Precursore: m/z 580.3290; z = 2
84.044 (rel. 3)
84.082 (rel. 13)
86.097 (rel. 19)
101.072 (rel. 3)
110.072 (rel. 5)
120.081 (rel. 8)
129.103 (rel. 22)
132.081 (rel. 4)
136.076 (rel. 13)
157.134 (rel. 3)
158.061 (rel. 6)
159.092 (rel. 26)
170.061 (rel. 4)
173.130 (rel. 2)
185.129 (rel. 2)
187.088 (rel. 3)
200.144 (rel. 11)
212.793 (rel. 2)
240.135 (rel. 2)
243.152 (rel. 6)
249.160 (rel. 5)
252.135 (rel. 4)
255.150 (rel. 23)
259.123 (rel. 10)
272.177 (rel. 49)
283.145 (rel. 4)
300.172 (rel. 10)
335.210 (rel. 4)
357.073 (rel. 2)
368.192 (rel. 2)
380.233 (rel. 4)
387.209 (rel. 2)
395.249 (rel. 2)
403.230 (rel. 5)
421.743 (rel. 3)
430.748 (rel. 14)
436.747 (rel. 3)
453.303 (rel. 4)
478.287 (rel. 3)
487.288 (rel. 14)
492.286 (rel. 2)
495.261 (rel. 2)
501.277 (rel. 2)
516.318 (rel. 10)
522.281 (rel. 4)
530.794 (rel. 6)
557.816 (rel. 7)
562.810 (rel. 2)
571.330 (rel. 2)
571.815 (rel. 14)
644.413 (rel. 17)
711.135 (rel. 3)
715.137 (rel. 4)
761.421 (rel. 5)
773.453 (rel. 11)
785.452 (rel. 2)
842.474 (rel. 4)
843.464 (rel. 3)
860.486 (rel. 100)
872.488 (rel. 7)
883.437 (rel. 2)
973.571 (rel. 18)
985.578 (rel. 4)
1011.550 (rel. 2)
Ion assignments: 84.044 -> imm E-H2O; 84.082 -> imm K-NH3; 86.097 -> imm L/I; 159.092 -> imm W; 272.177 -> a(2); 300.172 -> b(2); 387.209 -> b(3); 403.230 -> y(3); 421.743 -> y(7)-H2O++; 430.748 -> y(7)++; 478.287 -> y(8)-H2O++; 487.288 -> y(8)++; 516.318 -> y(4); 571.330 -> prec-H2O++; 571.815 -> prec-NH3++; 644.413 -> y(5); 773.453 -> y(6); 842.474 -> y(7)-H2O; 843.464 -> y(7)-NH3; 860.486 -> y(7); 973.571 -> y(8)
Putative peptide: WLSEKLREV (confident)
Modified residues: none | Formula: C53H86N14O15 | Calculated mass: 1158.6397 Da | Precursor error: +3.2 ppm | Explained intensity: 61% | Backbone bonds with an ion: 6 of 8 | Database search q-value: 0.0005 | Source protein: ATP-dependent 6-phosphofructokinase, liver type (PFKL, P17858) | Organism: Homo sapiens | Measured neutral mass: 1158.643 Da | Order not fixed by the main ion series: R7-V9

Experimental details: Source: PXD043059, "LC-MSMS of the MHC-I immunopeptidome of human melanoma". The biological material was derived from Homo sapiens. Sample details: extract: MHC class I immunoprecipitated peptides. The experiment did not involve protease digestion of the sample. MS instrument: orbitrap.